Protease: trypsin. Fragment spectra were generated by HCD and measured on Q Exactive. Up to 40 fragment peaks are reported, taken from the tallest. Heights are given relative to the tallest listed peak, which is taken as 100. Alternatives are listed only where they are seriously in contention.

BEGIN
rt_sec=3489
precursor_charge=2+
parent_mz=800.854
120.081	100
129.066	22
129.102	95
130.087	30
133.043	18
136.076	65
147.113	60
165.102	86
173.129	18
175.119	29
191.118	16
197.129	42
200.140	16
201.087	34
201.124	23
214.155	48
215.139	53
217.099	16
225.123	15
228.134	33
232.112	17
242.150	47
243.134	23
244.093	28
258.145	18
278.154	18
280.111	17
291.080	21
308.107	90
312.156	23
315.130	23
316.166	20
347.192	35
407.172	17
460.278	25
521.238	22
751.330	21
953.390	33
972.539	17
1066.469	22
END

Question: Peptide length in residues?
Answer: Residues: 13.

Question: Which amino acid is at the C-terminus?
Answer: Lysine, symbol K.

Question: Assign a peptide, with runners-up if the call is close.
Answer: FC(cam)VQISDTENEMK
Match confidence: very strong, 99%

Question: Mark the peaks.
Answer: 120.081: immonium F, 129.102: y1-H2O+, 130.087: y1-NH3+, 133.043: immonium C(cam), 147.113: y1+, 278.154: y2+, 280.111: a2+, 308.107: b2+, 407.172: b3+, 521.238: y4+, 751.330: y6+, 953.390: y8+, 1066.469: y9+

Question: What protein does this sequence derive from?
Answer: Uncharacterized protein (TDE_1307, Q73N49), residues 83 to 95.

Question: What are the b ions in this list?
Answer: b2 and b3.

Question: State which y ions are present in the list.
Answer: y1, y2, y4, y6, y8 and y9.